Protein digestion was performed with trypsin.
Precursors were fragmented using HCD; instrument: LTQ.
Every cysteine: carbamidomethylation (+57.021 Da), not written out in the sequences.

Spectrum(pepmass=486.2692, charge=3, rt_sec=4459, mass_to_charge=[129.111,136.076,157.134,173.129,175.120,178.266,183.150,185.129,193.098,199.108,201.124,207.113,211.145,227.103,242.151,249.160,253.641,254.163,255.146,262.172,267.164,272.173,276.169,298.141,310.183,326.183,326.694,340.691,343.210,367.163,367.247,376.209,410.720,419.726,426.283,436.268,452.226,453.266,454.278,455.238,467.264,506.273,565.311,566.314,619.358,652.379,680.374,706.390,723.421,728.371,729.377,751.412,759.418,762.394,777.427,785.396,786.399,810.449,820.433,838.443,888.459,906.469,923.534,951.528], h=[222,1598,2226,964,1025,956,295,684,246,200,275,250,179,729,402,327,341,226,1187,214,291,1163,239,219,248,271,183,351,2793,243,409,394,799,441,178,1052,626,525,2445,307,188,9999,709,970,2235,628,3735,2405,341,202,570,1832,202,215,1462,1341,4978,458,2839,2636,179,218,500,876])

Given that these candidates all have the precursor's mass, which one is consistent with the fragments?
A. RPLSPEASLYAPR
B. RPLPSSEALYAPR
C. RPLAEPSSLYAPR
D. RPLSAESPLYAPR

Select A (RPLSPEASLYAPR). Matching the b and y ions to the spectrum gives 21 for A, 14 for B, 15 for C and 13 for D.

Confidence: very strong
Peak labels:
- 175.120: y1
- 272.173: y2
- 343.210: y3
- 506.273: y4
- 253.641: y4(2+)
- 619.358: y5
- 310.183: y5(2+)
- 706.390: y6
- 777.427: y7
- 906.469: y8
- 254.163: b2
- 367.247: b3
- 454.278: b4
- 276.169: b5(2+)
- 680.374: b6
- 340.691: b6(2+)
- 751.412: b7
- 376.209: b7(2+)
- 838.443: b8
- 419.726: b8(2+)
- 951.528: b9
- 255.146: y2-NH3
- 326.183: y3-NH3
- 759.418: y7-H2O
- 888.459: y8-H2O
- 436.268: b4-H2O
- 267.164: b5-H2O(2+)
- 820.433: b8-H2O
- 410.720: b8-H2O(2+)
- 467.264: b9-H2O(2+)
- 426.283: a4
- 652.379: a6
- 723.421: a7
- 810.449: a8
- 923.534: a9
- 173.129: int LS-CO
- 183.150: int PL-CO
- 199.108: int PE-CO
- 201.124: int LS
- 211.145: int PL
- 227.103: int PE
- 298.141: int PEA
- 136.076: imm Y
Apparently also in the isolation window: ALGYIYNR, 2+, precursor 485.26. Ions: b2 185.129, b3 242.151, y3 452.226, y4 565.311, y5 728.371, y6 785.396